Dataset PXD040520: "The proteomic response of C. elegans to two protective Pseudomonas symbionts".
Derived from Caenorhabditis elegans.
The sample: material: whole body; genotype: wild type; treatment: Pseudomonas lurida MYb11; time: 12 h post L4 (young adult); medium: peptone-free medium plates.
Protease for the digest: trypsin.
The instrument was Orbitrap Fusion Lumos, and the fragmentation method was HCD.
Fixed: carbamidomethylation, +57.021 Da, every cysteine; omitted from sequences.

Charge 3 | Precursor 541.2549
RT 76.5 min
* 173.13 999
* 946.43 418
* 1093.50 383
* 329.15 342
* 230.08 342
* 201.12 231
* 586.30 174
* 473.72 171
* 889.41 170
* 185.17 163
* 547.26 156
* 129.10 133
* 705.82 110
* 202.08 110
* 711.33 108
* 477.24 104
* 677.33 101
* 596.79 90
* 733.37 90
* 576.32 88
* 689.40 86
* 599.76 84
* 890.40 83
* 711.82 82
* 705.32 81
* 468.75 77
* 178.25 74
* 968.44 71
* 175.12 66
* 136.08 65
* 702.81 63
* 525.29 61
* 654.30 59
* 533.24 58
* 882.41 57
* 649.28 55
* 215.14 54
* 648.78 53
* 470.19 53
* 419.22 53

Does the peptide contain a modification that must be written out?
No modifications to list.

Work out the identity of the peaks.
[(677.33, "y5+"), (889.41, "y7+"), (946.43, "y8+"), (473.72, "y8++"), (1093.50, "y9+"), (547.26, "y9++"), (596.79, "y10++"), (654.30, "y11++"), (711.33, "y12++"), (201.12, "b2+"), (129.10, "y1-H2O+"), (702.81, "y12-NH3++"), (533.24, "b10-NH3++"), (173.13, "a2+"), (202.08, "internal ND-CO"), (230.08, "internal ND"), (329.15, "internal VND"), (136.08, "imm. Y")]

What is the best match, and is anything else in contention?
TVNDVFGPDHEYTK
Estimated confidence: 99%